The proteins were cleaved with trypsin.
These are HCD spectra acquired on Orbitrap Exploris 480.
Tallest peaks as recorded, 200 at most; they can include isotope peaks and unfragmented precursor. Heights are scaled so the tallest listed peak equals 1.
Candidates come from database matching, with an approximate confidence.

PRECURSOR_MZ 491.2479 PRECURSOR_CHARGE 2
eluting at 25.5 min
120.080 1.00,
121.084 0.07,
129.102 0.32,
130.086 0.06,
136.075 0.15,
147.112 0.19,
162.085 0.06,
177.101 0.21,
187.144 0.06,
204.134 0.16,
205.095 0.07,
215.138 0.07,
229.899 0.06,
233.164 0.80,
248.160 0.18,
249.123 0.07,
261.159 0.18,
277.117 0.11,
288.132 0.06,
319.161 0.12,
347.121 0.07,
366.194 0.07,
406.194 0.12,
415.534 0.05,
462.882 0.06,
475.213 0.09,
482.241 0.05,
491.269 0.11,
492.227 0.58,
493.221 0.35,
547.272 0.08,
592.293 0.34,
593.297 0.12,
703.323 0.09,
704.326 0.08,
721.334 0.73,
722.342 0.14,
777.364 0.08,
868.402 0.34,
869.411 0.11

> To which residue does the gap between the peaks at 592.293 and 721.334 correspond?
Observed difference: 129.041. Matching residue: glutamate (E). Residue mass: 129.043.

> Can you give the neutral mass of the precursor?
That works out to 980.481 Da: (m/z − 1.00728) × 2.

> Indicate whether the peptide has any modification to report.
No.

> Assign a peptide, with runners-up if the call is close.
LFEVSSGDK
Confidence in the match: 0.99

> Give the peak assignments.
120.080 imm(F), 233.164 a2, 721.334 y7, 493.221 y5, 592.293 y6, 868.402 y8, 129.102 y1-H2O, 147.112 y1, 261.159 b2, 722.342 y7 M+1, 593.297 y6 M+1, 319.161 y3, 406.194 y4, 277.117 internal-FE, 869.411 y8 M+1, 703.323 y7-H2O, 475.213 y5-H2O, 704.326 y7-H2O M+1, 249.123 internal-FE-CO, 121.084 imm(F) M+1, 347.121 internal-SSGD, 130.086 y1-NH3, 482.241 parent-H2O++

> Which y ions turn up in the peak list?
y1, y3, y4, y5, y6, y7 and y8.

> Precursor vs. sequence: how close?
The error is -0.2 ppm, given a calculated m/z of 491.2480.